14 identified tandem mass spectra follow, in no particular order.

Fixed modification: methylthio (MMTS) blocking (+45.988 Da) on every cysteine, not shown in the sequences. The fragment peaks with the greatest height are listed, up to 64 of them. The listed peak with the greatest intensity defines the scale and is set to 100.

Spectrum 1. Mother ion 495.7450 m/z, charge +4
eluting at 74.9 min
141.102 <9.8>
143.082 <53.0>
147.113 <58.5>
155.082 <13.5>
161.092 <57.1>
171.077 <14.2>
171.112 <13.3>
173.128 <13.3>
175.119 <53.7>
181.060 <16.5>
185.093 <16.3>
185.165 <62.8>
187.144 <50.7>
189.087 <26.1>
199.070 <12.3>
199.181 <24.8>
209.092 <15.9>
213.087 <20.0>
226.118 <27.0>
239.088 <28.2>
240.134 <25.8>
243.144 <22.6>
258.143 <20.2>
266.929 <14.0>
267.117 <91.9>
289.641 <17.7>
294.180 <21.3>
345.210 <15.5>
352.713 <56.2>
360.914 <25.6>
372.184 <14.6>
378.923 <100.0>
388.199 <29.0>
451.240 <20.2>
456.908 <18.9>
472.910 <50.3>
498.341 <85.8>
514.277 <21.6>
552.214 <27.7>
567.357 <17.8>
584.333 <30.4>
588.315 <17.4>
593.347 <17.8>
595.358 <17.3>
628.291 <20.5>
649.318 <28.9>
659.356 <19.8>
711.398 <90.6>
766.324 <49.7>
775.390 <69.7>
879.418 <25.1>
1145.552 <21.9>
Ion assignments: 147.113 (y1+ +K), 294.180 (y2+ +F), 289.641 (y4++ +HM[Oxidation]), 649.318 (y5+ +A), 189.087 (b2+ +ST), 514.277 (y4-CH4SO+), 171.077 (b2-H2O+), 161.092 (a2+)
Interpretation: STLVNKEPDSM[Oxidation]LAHM[Oxidation]FK (very likely)
Protein: BTB/POZ domain-containing protein KCTD9 (KCTD9, Q7L273); Order taken from the database: S1-T2, L3-L12, H14-M15

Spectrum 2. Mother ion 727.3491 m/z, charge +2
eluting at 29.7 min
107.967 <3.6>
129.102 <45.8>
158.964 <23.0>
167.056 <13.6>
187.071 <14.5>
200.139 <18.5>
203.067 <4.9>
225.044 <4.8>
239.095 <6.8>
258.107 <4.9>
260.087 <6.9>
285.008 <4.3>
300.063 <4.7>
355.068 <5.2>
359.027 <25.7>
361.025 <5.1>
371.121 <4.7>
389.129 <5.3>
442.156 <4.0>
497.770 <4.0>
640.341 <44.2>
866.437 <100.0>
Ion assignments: 640.341 (y6+), 866.437 (y8+ +PE), 497.770 (y9++ +K), 203.067 (b2+ +SD), 260.087 (b3+ +G), 389.129 (b4+ +E), 371.121 (b4-H2O+), 442.156 (b5-H2O+), 187.071 (GE internal), 200.139 (AK internal), 258.107 (GEA internal)
Interpretation: SDGEAKPEPSPSPR (very likely)
Protein: DNA (cytosine-5)-methyltransferase 1 (DNMT1, P26358); Order taken from the database: S1-D2, P7-E8, P9-R14

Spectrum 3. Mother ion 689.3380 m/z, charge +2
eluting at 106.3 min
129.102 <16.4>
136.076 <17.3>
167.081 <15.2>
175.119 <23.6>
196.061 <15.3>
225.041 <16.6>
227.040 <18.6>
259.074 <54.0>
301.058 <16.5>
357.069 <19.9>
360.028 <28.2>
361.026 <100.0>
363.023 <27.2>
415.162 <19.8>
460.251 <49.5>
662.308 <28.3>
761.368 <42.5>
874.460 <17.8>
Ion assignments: 175.119 (y1+ +R), 460.251 (y4+ +GLD), 662.308 (y6+ +SD), 761.368 (y7+ +V), 874.460 (y8+ +L), 259.074 (b2-H2O+), 415.162 (b4-H2O+)
Interpretation: EM[Oxidation]VGALVSDGLDR (very likely)
Protein: Chromodomain-helicase-DNA-binding protein 3 (CHD3, Q12873); Order taken from the database: E1-A5, S8-D9, G10-D12

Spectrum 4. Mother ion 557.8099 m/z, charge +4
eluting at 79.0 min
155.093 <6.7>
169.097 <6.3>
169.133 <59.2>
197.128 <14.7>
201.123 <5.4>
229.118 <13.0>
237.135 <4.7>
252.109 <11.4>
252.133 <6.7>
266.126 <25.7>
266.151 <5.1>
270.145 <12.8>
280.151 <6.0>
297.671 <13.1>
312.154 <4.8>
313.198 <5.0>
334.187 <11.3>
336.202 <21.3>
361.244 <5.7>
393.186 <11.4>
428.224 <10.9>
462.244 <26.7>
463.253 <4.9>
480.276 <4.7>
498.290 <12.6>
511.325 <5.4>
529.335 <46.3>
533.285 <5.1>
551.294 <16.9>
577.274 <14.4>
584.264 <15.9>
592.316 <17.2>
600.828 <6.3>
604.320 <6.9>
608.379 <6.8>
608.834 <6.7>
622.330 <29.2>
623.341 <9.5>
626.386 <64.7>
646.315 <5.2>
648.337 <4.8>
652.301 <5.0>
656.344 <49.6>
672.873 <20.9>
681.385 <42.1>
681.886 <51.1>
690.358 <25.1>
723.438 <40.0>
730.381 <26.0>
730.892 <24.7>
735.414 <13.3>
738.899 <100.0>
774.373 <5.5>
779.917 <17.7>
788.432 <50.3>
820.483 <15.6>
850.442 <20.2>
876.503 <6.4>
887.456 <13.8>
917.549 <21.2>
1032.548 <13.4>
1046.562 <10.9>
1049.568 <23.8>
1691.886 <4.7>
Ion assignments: 361.244 (y3+ +TLK), 529.335 (y5+ +PA), 626.386 (y6+ +P), 723.438 (y7+ +P), 820.483 (y8+ +P), 917.549 (y9+ +P), 336.202 (b3+ +VVH), 551.294 (b5+ +NT), 622.330 (b6+ +A), 735.414 (b7+ +L), 850.442 (b8+ +D), 1046.562 (b10+ +PV), 592.316 (b11++ +H), 656.344 (b12++ +Q), 511.325 (y5-H2O+), 608.379 (y6-H2O+), 681.385 (y13-NH3++), 738.899 (y14-NH3++), 533.285 (b5-H2O+), 604.320 (b6-H2O+), 1032.548 (b20-H2O++), 169.097 (PA internal), 169.133 (PV-CO internal), 197.128 (PV internal), 201.123 (LD-CO internal), 229.118 (LD internal), 237.135 (VH internal), 252.109 (HN internal), 252.133 (PAT-H2O internal), 266.126 (HQ internal), 266.151 (PPA internal), 270.145 (PAT internal), 312.154 (DPV internal), 334.187 (PVH internal), 462.244 (PVHQ internal), 681.886 (y13-NH3++ 13C)
Interpretation: VVHNTALDPVHQPPPPPATLK (near certain)
Protein: BRD4-interacting chromatin-remodeling complex-associated protein (BICRA, Q9NZM4); Order taken from the database: V1-H3, N4-T5, P9-V10, P17-A18, T19-K21

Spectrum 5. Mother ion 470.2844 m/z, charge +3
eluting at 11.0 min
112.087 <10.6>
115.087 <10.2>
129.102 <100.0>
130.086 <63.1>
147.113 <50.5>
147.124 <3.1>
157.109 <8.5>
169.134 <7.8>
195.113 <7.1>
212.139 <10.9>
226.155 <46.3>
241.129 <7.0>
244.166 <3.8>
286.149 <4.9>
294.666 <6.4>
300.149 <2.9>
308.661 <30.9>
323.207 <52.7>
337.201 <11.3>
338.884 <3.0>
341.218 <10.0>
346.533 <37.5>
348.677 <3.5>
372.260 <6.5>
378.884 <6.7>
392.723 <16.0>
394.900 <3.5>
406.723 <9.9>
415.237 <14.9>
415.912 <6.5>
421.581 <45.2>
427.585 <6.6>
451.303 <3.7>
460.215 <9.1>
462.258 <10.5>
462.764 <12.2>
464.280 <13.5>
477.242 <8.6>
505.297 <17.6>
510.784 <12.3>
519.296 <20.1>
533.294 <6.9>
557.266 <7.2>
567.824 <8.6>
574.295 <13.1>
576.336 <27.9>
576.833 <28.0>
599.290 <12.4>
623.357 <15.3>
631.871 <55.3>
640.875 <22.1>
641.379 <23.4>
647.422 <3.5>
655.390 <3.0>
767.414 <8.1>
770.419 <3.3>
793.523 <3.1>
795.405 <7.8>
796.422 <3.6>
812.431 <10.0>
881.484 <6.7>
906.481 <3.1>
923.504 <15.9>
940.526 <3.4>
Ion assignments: 147.113 (y1+ +K), 372.260 (y3+ +PK), 793.523 (y7+), 286.149 (b2+ +RE), 460.215 (b4+ +SS), 308.661 (b5++ +R), 812.431 (b7+ +PV), 406.723 (b7++), 940.526 (b8+ +K), 519.296 (b9++ +P), 567.824 (b10++ +P), 631.871 (b11++ +K), 129.102 (y1-H2O+), 130.086 (y1-NH3+), 451.303 (y4-H2O+), 599.290 (b5-NH3+), 300.149 (b5-NH3++), 348.677 (b6-NH3++), 795.405 (b7-NH3+), 923.504 (b8-NH3+), 462.258 (b8-NH3++), 510.784 (b9-NH3++), 623.357 (b11-NH3++), 464.280 (p-H2O+++), 323.207 (KPP internal), 647.422 (PVKPPK internal), 112.087 (R-NH3 immonium), 462.764 (b8-NH3++ 13C)
Interpretation: RESSRPVKPPKK (near certain)
Protein: Bromodomain-containing protein 4 (BRD4, O60885); Order taken from the database: R1-E2, P6-V7

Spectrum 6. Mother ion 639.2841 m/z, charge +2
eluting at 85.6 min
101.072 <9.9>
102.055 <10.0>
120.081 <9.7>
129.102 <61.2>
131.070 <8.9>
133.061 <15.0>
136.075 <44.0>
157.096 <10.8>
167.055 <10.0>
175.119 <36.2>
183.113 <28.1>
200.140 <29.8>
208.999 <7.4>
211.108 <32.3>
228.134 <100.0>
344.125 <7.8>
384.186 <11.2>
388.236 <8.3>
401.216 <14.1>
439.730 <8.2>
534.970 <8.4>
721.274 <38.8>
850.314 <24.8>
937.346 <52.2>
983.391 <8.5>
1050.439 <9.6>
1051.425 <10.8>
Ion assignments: 175.119 (y1+ +R), 401.216 (y3+ +PE), 721.274 (y6+ +GNC), 850.314 (y7+ +E), 937.346 (y8+ +S), 1050.439 (y9+ +I), 228.134 (b2+ +IN), 384.186 (y3-NH3+), 211.108 (b2-NH3+), 200.140 (a2+), 102.055 (E immonium)
Interpretation: INISEGNCPER (near certain)
Order taken from the database: I1-N2, G6-C8, P9-E10

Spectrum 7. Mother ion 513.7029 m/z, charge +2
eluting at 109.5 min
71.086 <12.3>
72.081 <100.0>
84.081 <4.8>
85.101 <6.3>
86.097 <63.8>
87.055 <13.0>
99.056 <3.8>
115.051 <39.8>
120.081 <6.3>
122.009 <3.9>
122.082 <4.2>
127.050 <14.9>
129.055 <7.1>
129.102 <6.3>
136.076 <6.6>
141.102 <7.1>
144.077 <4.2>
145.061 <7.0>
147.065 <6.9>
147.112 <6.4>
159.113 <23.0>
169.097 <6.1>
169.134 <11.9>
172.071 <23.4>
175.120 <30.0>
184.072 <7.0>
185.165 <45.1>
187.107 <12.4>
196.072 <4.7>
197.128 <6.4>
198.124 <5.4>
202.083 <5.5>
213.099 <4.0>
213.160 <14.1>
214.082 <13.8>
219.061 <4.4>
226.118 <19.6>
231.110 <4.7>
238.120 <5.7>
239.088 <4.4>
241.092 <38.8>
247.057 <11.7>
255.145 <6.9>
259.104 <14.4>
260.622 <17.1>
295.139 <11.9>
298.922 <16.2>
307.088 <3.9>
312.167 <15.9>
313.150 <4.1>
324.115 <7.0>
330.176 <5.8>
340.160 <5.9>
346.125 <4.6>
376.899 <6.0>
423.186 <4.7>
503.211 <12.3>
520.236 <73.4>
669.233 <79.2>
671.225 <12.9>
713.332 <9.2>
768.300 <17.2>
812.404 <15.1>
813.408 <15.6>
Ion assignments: 175.120 (y1+ +R), 324.115 (y2+ +C), 423.186 (y3+ +V), 520.236 (y4+ +P), 669.233 (y5+ +C), 768.300 (y6+ +V), 115.051 (b2+ +GG), 172.071 (b3+ +G), 259.104 (b4+ +S), 307.088 (y2-NH3+), 503.211 (y4-NH3+), 241.092 (b4-H2O+), 340.160 (b5-H2O+), 87.055 (a2+), 144.077 (a3+), 231.110 (a4+), 127.050 (GS-H2O internal), 145.061 (GS internal), 159.113 (SV-CO internal), 169.097 (SV-H2O internal), 169.134 (PV-CO internal), 184.072 (GGS-H2O internal), 187.107 (SV internal), 197.128 (PV internal), 202.083 (GGS internal), 219.061 (CP-CO internal), 247.057 (CP internal), 346.125 (VCP internal), 72.081 (V immonium)
Interpretation: GGGSVCPVCR (near certain)
Protein: E3 ubiquitin-protein ligase TRIM21 (TRIM21, P19474); Order taken from the database: none

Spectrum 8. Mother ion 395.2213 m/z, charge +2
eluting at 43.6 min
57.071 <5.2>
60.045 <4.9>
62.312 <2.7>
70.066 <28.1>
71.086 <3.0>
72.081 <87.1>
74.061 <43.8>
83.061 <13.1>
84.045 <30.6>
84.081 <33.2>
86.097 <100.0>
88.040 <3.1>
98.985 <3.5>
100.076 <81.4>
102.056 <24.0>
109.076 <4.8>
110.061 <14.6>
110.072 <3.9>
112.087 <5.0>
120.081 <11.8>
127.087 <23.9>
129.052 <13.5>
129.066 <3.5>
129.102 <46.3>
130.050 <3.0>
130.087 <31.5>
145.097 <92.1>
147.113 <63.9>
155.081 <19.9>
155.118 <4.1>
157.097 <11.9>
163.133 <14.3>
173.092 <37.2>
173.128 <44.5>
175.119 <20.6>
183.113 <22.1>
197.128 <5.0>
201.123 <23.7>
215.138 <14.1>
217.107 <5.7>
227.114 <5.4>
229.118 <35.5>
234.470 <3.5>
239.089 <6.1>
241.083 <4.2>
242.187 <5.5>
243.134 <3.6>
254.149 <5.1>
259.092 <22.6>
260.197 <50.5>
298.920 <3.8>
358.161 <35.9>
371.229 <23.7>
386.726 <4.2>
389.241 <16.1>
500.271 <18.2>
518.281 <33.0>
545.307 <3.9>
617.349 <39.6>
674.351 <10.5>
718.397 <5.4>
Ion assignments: 147.113 (y1+ +K), 260.197 (y2+ +L), 389.241 (y3+ +E), 518.281 (y4+ +E), 617.349 (y5+ +V), 718.397 (y6+ +T), 173.092 (b2+ +AT), 129.102 (y1-H2O+), 130.087 (y1-NH3+), 242.187 (y2-H2O+), 371.229 (y3-H2O+), 500.271 (y4-H2O+), 155.081 (b2-H2O+), 254.149 (b3-H2O+), 145.097 (a2+), 173.128 (TV-CO internal), 183.113 (TV-H2O internal), 201.123 (TV internal), 215.138 (EL-CO internal), 229.118 (VE internal), 241.083 (EE-H2O internal), 243.134 (EL internal), 259.092 (EE internal), 358.161 (VEE internal), 72.081 (V immonium), 74.061 (T immonium), 84.045 (E-H2O immonium), 84.081 (K-NH3 immonium), 86.097 (L/I immonium), 102.056 (E immonium)
Interpretation: ATVEELK (near certain)
Order taken from the database: none

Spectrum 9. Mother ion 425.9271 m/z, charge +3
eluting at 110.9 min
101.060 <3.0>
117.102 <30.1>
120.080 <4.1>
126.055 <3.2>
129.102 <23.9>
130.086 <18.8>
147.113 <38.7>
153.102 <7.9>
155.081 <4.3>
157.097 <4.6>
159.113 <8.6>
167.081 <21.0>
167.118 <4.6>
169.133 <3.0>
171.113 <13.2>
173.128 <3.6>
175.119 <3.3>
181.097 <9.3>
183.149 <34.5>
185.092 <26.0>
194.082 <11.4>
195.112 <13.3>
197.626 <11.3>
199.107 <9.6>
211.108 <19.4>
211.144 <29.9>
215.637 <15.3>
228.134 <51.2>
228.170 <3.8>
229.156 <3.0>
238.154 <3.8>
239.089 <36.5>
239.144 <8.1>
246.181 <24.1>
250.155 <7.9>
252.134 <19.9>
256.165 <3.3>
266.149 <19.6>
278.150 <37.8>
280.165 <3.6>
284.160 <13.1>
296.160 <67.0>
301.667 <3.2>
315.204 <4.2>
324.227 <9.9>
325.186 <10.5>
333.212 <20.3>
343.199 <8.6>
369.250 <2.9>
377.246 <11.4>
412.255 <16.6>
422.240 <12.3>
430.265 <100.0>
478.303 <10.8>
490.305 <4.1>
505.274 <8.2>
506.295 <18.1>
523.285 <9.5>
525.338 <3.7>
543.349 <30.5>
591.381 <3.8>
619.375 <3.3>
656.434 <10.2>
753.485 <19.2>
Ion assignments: 147.113 (y1+ +K), 246.181 (y2+ +V), 333.212 (y3+ +S), 430.265 (y4+ +P), 215.637 (y4++), 543.349 (y5+ +L), 656.434 (y6+ +L), 753.485 (y7+ +P), 377.246 (y7++), 228.134 (b2+ +VQ), 325.186 (b3+ +P), 422.240 (b4+ +P), 523.285 (b5+ +T), 129.102 (y1-H2O+), 130.086 (y1-NH3+), 228.170 (y2-H2O+), 229.156 (y2-NH3+), 315.204 (y3-H2O+), 412.255 (y4-H2O+), 525.338 (y5-H2O+), 211.108 (b2-NH3+), 505.274 (b5-H2O+), 157.097 (PS-CO internal), 167.081 (PS-H2O internal), 167.118 (PP-CO internal), 171.113 (PT-CO internal), 181.097 (PT-H2O internal), 183.149 (PL-CO internal), 185.092 (PS internal), 195.112 (PP internal), 199.107 (PT internal), 211.144 (PL internal), 266.149 (PSV-H2O internal), 278.150 (PPT-H2O internal), 284.160 (PSV internal), 296.160 (PPT internal), 324.227 (PLL internal), 506.295 (PPTPL internal)
Interpretation: VQPPTPLLPSVK (near certain)
Protein: Bromodomain-containing protein 4 (BRD4, O60885); Order taken from the database: V1-Q2

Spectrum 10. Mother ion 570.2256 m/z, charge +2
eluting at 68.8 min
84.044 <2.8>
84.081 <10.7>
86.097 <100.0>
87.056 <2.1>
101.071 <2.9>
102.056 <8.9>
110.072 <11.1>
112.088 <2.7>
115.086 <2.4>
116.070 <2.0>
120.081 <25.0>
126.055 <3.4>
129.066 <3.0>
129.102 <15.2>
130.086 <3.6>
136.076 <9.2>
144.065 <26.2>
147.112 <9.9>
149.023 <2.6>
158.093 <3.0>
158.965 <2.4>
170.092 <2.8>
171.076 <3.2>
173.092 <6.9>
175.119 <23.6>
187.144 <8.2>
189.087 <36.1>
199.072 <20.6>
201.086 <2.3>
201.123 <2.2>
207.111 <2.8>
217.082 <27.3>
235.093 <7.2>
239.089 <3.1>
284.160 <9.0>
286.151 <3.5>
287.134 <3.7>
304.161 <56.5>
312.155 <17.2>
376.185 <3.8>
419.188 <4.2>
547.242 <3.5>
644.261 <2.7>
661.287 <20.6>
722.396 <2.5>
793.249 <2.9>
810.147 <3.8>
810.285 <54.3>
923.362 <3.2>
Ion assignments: 175.119 (y1+ +R), 304.161 (y2+ +E), 419.188 (y3+ +D), 547.242 (y4+ +Q), 661.287 (y5+ +N), 810.285 (y6+ +C), 923.362 (y7+ +I), 217.082 (b2+ +DT), 158.093 (y1-NH3+), 286.151 (y2-H2O+), 287.134 (y2-NH3+), 644.261 (y5-NH3+), 199.072 (b2-H2O+), 312.155 (b3-H2O+), 189.087 (a2+), 84.044 (E-H2O immonium), 86.097 (L/I immonium), 87.056 (N immonium), 101.071 (Q immonium), 102.056 (E immonium), 112.088 (R-NH3 immonium)
Interpretation: DTICNQDER (near certain)
Protein: Coronin-1C (CORO1C, Q9ULV4); Order taken from the database: D1-T2

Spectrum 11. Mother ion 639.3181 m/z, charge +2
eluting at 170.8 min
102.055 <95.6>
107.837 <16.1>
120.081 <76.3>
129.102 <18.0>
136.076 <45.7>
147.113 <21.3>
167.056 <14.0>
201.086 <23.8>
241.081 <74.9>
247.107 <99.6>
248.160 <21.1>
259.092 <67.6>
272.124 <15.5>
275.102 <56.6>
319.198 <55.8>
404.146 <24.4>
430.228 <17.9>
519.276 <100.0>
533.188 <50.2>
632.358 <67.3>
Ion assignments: 147.113 (y1+ +K), 248.160 (y2+ +T), 319.198 (y3+ +A), 519.276 (y5+ +AE), 632.358 (y6+ +L), 275.102 (b2+ +[Gln->pyro-Glu]-QY), 404.146 (b3+ +E), 533.188 (b4+ +E), 129.102 (y1-H2O+), 430.228 (y4-H2O+), 247.107 (a2+), 201.086 (AE internal), 241.081 (EE-H2O internal), 259.092 (EE internal), 272.124 (AEA internal), 102.055 (E immonium), 136.076 (Y immonium)
Interpretation: [Gln->pyro-Glu]-QYEELLAEATK (near certain)
Protein: Histone-lysine N-methyltransferase NSD3 (NSD3, Q9BZ95); Order taken from the database: Q1-Y2, A7-E8

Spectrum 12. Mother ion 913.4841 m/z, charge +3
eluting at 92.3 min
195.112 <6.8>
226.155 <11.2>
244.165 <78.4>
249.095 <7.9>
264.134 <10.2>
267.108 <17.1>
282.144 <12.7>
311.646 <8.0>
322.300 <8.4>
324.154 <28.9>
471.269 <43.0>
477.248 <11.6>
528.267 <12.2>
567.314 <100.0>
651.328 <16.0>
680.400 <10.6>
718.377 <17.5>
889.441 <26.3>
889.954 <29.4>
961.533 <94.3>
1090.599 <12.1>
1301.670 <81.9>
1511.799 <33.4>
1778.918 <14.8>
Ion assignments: 244.165 (y2+ +PK), 567.314 (y5+ +PPE), 680.400 (y6+ +L), 961.533 (y9+ +PPS), 1090.599 (y10+ +E), 471.269 (b4+), 1301.670 (b12+), 651.328 (b12++), 1511.799 (b14+ +PI), 889.441 (b16++ +HE), 226.155 (y2-H2O+), 528.267 (b10-H2O++), 195.112 (PP internal), 264.134 (PPS-H2O internal), 267.108 (HE internal), 282.144 (PPS internal), 324.154 (EPP internal), 477.248 (PIHE internal)
Interpretation: RKADTTTPTTIDPIHEPPSLPPEPK (very likely)
Protein: Bromodomain-containing protein 4 (BRD4, O60885); Order taken from the database: R1-D4, T5-D12, P13-I14, P17-S19, P21-E23, P24-K25

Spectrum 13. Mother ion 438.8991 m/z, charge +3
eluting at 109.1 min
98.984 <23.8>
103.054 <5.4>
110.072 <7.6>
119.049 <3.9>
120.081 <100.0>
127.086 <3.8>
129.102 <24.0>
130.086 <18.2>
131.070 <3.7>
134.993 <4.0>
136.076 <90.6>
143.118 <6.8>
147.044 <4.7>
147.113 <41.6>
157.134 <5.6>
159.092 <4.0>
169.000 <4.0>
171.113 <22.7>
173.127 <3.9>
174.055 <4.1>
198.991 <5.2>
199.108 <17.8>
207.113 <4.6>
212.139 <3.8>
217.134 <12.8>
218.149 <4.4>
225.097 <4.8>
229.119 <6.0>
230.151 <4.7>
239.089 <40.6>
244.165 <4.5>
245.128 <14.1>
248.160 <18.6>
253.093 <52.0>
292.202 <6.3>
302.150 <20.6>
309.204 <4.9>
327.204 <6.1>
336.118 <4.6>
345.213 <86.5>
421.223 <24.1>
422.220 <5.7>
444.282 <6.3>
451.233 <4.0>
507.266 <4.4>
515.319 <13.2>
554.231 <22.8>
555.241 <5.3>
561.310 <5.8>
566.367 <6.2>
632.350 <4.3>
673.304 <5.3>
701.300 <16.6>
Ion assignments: 147.113 (y1+ +K), 248.160 (y2+ +T), 345.213 (y3+ +P), 444.282 (y4+ +V), 515.319 (y5+ +A), 253.093 (b2+ +DH), 554.231 (b5+ +PFG), 701.300 (b6+ +F), 129.102 (y1-H2O+), 130.086 (y1-NH3+), 230.151 (y2-H2O+), 327.204 (y3-H2O+), 225.097 (a2+), 673.304 (a6+), 143.118 (VA-CO internal), 171.113 (VA internal), 199.108 (PT internal), 217.134 (PF-CO internal), 245.128 (PF internal), 302.150 (PFG internal), 451.233 (FGFV internal), 110.072 (H immonium), 120.081 (F immonium)
Interpretation: DHPFGFVAVPTK (near certain)
Protein: SUMO-conjugating enzyme UBC9 (UBE2I, P63279); Order taken from the database: D1-H2, P3-G5

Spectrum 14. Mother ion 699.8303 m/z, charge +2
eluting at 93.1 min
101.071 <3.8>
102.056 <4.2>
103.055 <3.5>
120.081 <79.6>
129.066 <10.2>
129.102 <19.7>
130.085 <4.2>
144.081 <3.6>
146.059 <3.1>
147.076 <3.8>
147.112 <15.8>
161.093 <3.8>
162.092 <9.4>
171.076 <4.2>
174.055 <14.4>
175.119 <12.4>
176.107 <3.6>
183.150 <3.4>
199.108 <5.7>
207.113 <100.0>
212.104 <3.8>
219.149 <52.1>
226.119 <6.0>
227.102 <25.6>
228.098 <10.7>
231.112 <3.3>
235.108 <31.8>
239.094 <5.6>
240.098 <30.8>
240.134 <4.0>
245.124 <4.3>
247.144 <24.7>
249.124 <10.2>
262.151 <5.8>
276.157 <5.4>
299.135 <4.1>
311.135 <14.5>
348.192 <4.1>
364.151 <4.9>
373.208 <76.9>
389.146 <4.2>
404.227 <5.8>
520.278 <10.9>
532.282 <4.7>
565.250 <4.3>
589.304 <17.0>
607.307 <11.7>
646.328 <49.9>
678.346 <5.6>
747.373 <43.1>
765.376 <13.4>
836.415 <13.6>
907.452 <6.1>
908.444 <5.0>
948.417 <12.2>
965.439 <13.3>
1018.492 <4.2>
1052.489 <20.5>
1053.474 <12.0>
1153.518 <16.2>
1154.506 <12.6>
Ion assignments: 147.112 (y1+ +K), 276.157 (y2+ +E), 373.208 (y3+ +P), 520.278 (y4+ +F), 607.307 (y5+ +S), 678.346 (y6+ +A), 765.376 (y7+ +S), 836.415 (y8+ +A), 907.452 (y9+ +A), 235.108 (b2+ +SF), 364.151 (b3+ +E), 129.102 (y1-H2O+), 130.085 (y1-NH3+), 589.304 (y5-H2O+), 747.373 (y7-H2O+), 1018.492 (y10-NH3+), 207.113 (a2+), 199.108 (PE-CO internal), 227.102 (PE internal), 101.071 (Q immonium), 102.056 (E immonium), 120.081 (F immonium)
Interpretation: SFEQAASASFPEK (near certain)
Protein: Polycomb group protein ASXL1 (ASXL1, Q8IXJ9); Order taken from the database: S1-F2

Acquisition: Organism of origin: Homo sapiens. Enzymatic digestion was performed using trypsin. MS/MS on Q Exactive, fragmentation by HCD.